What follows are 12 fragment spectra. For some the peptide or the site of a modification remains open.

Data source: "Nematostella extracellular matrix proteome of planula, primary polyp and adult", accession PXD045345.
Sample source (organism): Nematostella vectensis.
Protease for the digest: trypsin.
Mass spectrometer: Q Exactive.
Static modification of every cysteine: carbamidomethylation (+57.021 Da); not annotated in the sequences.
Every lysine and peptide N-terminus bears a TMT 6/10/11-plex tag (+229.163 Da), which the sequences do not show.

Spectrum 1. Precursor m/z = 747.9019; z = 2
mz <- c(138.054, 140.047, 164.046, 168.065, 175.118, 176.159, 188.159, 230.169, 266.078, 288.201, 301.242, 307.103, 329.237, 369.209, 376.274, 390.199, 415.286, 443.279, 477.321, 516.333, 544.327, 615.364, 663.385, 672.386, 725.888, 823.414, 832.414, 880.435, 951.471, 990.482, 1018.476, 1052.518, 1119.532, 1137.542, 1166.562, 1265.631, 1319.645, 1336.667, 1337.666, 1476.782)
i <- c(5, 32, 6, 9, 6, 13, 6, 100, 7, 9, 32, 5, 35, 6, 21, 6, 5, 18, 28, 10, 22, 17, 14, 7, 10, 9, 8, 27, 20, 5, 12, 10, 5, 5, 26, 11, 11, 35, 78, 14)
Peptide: VNTAGCGETK - 99%
Monoisotopic mass: 1493.7914 Da; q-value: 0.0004; Measured neutral mass: 1493.789 Da
Peak assignments: 230.17 whole tag; 301.24 a1; 329.24 b1; 376.27 y1; 415.29 a2; 443.28 b2; 477.32 y2; 516.33 a3; 544.33 b3; 615.36 b4; 663.39 y4; 672.39 b5; 823.41 y5; 832.41 b6; 880.44 y6; 951.47 y7; 990.48 a8; 1018.48 b8; 1052.52 y8; 1119.53 b9; 1166.56 y9

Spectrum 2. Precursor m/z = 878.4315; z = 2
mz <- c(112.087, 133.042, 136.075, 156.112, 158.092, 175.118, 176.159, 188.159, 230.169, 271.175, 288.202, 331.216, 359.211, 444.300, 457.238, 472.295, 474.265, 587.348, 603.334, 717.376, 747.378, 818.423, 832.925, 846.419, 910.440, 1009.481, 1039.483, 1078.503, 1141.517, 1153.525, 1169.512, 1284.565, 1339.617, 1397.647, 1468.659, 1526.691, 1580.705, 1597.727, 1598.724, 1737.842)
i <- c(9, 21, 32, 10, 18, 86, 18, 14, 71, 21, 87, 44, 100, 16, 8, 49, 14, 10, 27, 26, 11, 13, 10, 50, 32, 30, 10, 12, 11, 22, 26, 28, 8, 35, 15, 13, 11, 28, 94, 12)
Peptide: ELMNEYCIGELR - 99%
Monoisotopic mass: 1754.8534 Da; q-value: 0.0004; Measured neutral mass: 1754.848 Da
Peak assignments: 112.09 immonium R-NH3; 133.04 immonium C(cam); 136.08 immonium Y; 158.09 y1-NH3; 175.12 y1; 230.17 whole tag; 271.18 y2-NH3; 288.20 y2; 331.22 a1; 359.21 b1; 444.30 a2; 457.24 y4-NH3; 472.30 b2; 474.27 y4; 587.35 y5; 603.33 b3; 717.38 b4; 747.38 y6; 818.42 a5; 846.42 b5; 910.44 y7; 1009.48 b6; 1039.48 y8; 1141.52 a7; 1153.53 y9; 1169.51 b7; 1284.57 y10; 1339.62 b9; 1397.65 y11; 1468.66 b10

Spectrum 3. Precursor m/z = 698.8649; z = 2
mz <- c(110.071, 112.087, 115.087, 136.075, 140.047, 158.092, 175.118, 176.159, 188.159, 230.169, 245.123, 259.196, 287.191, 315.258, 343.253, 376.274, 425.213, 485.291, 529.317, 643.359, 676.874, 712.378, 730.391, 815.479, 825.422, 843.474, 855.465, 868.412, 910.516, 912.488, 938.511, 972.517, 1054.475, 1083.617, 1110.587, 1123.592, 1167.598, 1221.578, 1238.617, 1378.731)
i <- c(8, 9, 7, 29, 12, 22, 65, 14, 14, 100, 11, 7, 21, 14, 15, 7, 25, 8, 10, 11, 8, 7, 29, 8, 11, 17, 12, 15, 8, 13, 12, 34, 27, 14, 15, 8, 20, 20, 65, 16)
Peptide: LGENSIEYSR - 99%
Monoisotopic mass: 1395.7197 Da; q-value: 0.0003; Measured neutral mass: 1395.715 Da
Peak assignments: 112.09 immonium R-NH3; 136.08 immonium Y; 158.09 y1-NH3; 175.12 y1; 230.17 whole tag; 245.12 y2-NH3; 315.26 a1; 343.25 b1; 425.21 y3; 529.32 b3; 643.36 b4; 712.38 b5-H2O; 730.39 b5; 815.48 a6; 843.47 b6; 868.41 y7; 972.52 b7; 1054.48 y9

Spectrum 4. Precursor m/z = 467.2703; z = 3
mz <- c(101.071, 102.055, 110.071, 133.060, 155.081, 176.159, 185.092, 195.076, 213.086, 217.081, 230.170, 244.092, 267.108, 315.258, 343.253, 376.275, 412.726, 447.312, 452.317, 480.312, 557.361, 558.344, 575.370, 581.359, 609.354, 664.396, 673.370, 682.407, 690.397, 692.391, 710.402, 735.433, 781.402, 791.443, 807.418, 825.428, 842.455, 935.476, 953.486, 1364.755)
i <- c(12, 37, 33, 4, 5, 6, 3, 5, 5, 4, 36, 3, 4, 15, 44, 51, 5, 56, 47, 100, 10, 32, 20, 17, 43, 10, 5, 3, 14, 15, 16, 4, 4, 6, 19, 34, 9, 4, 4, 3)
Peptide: IHETDQAK - 99%
Monoisotopic mass: 1398.7873 Da; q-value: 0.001; Measured neutral mass: 1398.789 Da
Peak assignments: 101.07 immonium Q; 102.06 immonium E; 110.07 immonium H; 217.08 TD internal; 230.17 whole tag; 244.09 DQ internal; 267.11 HE internal; 315.26 a1; 343.25 b1; 376.28 y1; 447.31 y2; 452.32 a2; 480.31 b2; 557.36 y3-H2O; 558.34 y3-NH3; 575.37 y3; 581.36 a3; 609.35 b3; 673.37 y4-NH3; 682.41 a4; 690.40 y4; 692.39 b4-H2O; 710.40 b4; 791.44 y5; 807.42 b5-H2O; 825.43 b5; 935.48 b6-H2O; 953.49 b6

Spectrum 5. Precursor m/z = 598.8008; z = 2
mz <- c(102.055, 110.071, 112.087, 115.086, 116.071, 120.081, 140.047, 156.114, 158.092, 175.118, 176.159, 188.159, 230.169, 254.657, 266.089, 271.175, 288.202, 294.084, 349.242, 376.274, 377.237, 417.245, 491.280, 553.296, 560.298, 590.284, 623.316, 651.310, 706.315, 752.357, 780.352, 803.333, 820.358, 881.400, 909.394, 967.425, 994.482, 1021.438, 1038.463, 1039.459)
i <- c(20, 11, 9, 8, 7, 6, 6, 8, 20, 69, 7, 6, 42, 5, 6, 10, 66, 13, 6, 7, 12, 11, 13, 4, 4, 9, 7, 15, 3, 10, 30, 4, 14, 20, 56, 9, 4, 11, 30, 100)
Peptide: FNCEELR - 99%
Monoisotopic mass: 1195.5858 Da; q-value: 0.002; Measured neutral mass: 1195.587 Da
Peak assignments: 102.06 immonium E; 112.09 immonium R-NH3; 120.08 immonium F; 158.09 y1-NH3; 175.12 y1; 230.17 whole tag; 271.18 y2-NH3; 288.20 y2; 349.24 a1; 377.24 b1; 417.25 y3; 491.28 b2; 590.28 parent-NH3++; 623.32 a3; 651.31 b3; 706.32 y5; 752.36 a4; 780.35 b4; 803.33 y6-NH3; 820.36 y6; 881.40 a5; 909.39 b5

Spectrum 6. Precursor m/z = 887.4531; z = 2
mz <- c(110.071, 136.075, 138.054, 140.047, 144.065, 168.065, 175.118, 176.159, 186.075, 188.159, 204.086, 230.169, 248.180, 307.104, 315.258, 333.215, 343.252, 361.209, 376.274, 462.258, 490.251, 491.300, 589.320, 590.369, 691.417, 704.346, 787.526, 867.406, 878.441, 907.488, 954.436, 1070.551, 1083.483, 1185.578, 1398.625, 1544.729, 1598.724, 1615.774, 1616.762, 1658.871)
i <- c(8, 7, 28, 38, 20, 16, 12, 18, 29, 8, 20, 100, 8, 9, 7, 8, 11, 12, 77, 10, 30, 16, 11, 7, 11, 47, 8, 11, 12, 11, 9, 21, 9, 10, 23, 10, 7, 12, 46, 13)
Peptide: MEVDYSETVDK - 99%
Monoisotopic mass: 1772.8908 Da; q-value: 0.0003; Measured neutral mass: 1772.892 Da
Peak assignments: 136.08 immonium Y; 230.17 whole tag; 333.22 a1; 361.21 b1; 376.27 y1; 462.26 a2; 490.25 b2; 491.30 y2; 589.32 b3; 590.37 y3; 691.42 y4; 704.35 b4; 867.41 b5; 878.44 parent-H2O++; 907.49 y6; 954.44 b6; 1070.55 y7; 1083.48 b7; 1185.58 y8; 1398.63 b10

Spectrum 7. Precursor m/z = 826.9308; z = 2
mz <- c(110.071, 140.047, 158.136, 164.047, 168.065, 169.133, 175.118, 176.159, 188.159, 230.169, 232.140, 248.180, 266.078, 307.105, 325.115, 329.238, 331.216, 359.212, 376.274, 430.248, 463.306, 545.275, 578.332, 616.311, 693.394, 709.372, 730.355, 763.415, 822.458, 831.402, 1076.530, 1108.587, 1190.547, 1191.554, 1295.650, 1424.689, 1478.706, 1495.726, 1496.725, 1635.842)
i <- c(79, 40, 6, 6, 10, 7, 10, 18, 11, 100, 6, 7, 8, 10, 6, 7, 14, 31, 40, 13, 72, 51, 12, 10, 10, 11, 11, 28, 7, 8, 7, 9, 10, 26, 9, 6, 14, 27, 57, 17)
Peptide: EADANTLMDSK - 99%
Monoisotopic mass: 1651.8493 Da; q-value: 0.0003; Measured neutral mass: 1651.847 Da
Peak assignments: 230.17 whole tag; 331.22 a1; 359.21 b1; 376.27 y1; 430.25 b2; 463.31 y2; 545.28 b3; 578.33 y3; 616.31 b4; 709.37 y4; 730.36 b5; 822.46 y5; 831.40 b6; 1108.59 y8; 1190.55 b9

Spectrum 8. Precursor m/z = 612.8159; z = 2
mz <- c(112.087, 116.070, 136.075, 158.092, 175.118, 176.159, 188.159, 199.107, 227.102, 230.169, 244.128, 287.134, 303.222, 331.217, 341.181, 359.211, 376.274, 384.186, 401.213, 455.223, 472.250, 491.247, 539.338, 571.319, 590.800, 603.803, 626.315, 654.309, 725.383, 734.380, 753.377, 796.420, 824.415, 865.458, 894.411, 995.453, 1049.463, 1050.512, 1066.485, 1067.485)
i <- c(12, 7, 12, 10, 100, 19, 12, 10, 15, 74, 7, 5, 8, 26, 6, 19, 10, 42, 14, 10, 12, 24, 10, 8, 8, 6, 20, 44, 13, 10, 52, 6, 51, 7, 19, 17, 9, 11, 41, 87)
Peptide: TCYVAPER - 99%
Monoisotopic mass: 1223.6171 Da; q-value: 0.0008; Measured neutral mass: 1223.617 Da
Peak assignments: 112.09 immonium R-NH3; 136.08 immonium Y; 158.09 y1-NH3; 175.12 y1; 199.11 PE-CO internal; 227.10 PE internal; 230.17 whole tag; 287.13 y2-NH3; 303.22 a1; 331.22 b1; 384.19 y3-NH3; 401.21 y3; 455.22 y4-NH3; 472.25 y4; 491.25 b2; 571.32 y5; 603.80 parent-H2O++; 626.32 a3; 654.31 b3; 725.38 a4; 734.38 y6; 753.38 b4; 796.42 a5; 824.42 b5; 894.41 y7; 1050.51 b7

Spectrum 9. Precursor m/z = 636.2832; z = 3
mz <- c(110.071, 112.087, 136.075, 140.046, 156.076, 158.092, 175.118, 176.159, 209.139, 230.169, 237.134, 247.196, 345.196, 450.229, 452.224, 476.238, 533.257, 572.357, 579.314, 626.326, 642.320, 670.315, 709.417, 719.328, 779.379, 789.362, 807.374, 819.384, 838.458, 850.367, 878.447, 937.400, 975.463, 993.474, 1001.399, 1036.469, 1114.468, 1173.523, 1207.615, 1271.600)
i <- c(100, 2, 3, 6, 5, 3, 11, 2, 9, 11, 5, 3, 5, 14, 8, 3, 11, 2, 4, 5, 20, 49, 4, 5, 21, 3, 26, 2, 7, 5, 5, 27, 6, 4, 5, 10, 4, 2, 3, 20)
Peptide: DMGHHVSMM[Oxidation]ADSTSR - 65% / DMGHHVSM[Oxidation]MADSTSR - 35%
Measured neutral mass: 1905.828 Da
Peak assignments, assuming the first: 110.07 immonium H; 112.09 immonium R-NH3; 158.09 y1-NH3; 175.12 y1; 209.14 HV-CO internal; 230.17 whole tag; 237.13 HV internal; 345.20 b1; 450.23 y4; 476.24 b2; 533.26 b3; 642.32 a4; 670.32 b4; 719.33 y7-CH4SO; 779.38 a5; 789.36 b5-H2O; 807.37 b5; 850.37 y8-CH4SO; 937.40 y9-CH4SO; 975.46 b7-H2O; 993.47 b7; 1001.40 y9; 1036.47 y10-CH4SO; 1173.52 y11-CH4SO

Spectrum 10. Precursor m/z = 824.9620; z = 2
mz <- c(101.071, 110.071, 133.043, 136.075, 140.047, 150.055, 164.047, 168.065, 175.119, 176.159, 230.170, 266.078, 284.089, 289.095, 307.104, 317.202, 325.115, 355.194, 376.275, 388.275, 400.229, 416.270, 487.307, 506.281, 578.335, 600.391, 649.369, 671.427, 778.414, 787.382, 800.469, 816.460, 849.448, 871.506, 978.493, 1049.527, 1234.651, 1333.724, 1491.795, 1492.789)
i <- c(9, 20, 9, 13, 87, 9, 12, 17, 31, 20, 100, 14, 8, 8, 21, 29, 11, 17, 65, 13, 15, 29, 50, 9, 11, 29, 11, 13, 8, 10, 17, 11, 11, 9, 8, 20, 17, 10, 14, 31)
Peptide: SVAIAEAEASDK - 99%
Monoisotopic mass: 1647.9085 Da; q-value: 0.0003; Measured neutral mass: 1647.909 Da
Peak assignments: 230.17 whole tag; 317.20 b1; 376.28 y1; 388.28 a2; 416.27 b2; 487.31 b3; 578.34 y3; 600.39 b4; 649.37 y4; 671.43 b5; 778.41 y5; 800.47 b6; 849.45 y6; 871.51 b7; 978.49 y7; 1049.53 y8

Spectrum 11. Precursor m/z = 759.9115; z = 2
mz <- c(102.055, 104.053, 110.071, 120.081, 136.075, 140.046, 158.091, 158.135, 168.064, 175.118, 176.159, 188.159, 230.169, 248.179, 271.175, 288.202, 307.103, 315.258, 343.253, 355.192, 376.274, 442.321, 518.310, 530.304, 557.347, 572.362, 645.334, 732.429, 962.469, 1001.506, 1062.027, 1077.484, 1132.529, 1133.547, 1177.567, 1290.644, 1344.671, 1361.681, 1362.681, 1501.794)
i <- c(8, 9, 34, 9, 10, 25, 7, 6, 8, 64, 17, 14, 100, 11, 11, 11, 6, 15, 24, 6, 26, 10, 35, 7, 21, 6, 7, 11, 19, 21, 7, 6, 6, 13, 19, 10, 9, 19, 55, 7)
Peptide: LVDSNAGDMVIR - 99%
Monoisotopic mass: 1517.8075 Da; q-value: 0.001; Measured neutral mass: 1517.808 Da
Peak assignments: 104.05 immonium M; 158.09 y1-NH3; 175.12 y1; 230.17 whole tag; 271.18 y2-NH3; 288.20 y2; 315.26 a1; 343.25 b1; 442.32 b2; 518.31 y4; 557.35 b3; 962.47 y9; 1001.51 b8

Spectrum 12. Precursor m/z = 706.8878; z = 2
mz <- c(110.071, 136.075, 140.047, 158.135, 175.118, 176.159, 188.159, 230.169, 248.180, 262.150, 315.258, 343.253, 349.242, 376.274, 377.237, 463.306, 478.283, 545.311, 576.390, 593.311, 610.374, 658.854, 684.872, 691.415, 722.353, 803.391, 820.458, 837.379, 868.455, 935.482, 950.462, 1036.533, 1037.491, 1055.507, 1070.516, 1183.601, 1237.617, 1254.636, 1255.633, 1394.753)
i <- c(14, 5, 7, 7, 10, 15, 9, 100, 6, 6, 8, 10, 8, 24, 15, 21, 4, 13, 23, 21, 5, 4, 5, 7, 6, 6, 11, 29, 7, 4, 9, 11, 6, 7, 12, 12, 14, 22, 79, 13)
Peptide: FTDEDISK - 99%
Monoisotopic mass: 1411.7601 Da; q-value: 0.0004; Measured neutral mass: 1411.761 Da
Peak assignments: 230.17 whole tag; 349.24 a1; 376.27 y1; 377.24 b1; 463.31 y2; 478.28 b2; 576.39 y3; 593.31 b3; 691.42 y4; 722.35 b4; 820.46 y5; 837.38 b5; 935.48 y6; 950.46 b6; 1036.53 y7; 1037.49 b7